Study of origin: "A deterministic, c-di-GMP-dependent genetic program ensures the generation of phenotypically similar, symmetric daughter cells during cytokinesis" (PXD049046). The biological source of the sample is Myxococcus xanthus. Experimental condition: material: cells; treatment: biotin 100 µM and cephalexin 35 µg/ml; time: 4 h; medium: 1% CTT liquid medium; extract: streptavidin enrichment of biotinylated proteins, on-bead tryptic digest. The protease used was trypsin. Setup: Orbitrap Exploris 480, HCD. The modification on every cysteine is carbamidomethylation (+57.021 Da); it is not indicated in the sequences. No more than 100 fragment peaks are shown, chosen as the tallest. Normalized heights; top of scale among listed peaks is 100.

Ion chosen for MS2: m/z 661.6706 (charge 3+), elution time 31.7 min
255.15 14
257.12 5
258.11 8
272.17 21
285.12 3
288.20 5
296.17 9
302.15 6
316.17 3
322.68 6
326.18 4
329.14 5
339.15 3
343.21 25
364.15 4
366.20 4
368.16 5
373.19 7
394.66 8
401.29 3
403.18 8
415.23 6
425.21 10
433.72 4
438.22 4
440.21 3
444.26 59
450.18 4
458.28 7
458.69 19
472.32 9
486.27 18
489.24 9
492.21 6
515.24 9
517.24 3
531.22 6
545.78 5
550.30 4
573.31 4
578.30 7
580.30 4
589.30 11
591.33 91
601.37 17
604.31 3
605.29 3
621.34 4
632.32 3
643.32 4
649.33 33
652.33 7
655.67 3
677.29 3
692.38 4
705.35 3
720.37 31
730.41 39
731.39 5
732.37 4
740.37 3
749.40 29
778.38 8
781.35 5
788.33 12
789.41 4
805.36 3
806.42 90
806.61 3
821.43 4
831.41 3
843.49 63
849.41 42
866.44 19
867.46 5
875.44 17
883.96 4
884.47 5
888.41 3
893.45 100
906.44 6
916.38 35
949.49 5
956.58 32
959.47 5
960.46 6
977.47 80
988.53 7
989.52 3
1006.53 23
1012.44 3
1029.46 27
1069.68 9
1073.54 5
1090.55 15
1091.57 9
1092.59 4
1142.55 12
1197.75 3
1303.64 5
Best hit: APFGLYAEQLSGSAFTAPR
Estimated probability: 0.99
PTMs: none | Chemical formula: C91H135N23O27 | Calculated mass: 1981.9898 Da | Explained intensity: 60% | Cleavages seen: 14 of 18 | Taxon: Myxococcus xanthus | Measured neutral mass: 1981.990 Da
Fragment assignments: 272.17: y2; 343.21: y3; 444.26: y4; 591.33: y5; 296.17: y5^2+; 749.40: y7; 806.42: y8; 893.45: y9; 1006.53: y10; 632.32: y12^2+; 316.17: b3; 373.19: b4; 486.27: b5; 649.33: b6; 720.37: b7; 849.41: b8; 977.47: b9; 1090.55: b10; 255.15: y2-NH3; 326.18: y3-NH3; 573.31: y5-H2O; 322.68: y6-H2O^2+; 732.37: y7-NH3; 366.20: y7-H2O^2+; 875.44: y9-H2O; 988.53: y10-H2O; 831.41: b8-H2O; 1073.54: b10-NH3; 1303.64: b13-H2O; 458.28: a5; 621.34: a6; 655.67: p-H2O^3+; 258.11: internal EQ; 302.15: internal PFG; 329.14: internal AEQ; 364.15: internal YAE; 415.23: internal PFGL; 578.30: internal PFGLY
Probably mixed in: THEYEQQLIIEEAILR (3+, m/z 662.35): 288.20: y2; 368.16: b3; 401.29: y3; 472.32: y4; 531.22: b4; 601.37: y5; 730.41: y6; 843.49: y7; 916.38: b7; 956.58: y8; 1029.46: b8; 1142.55: b9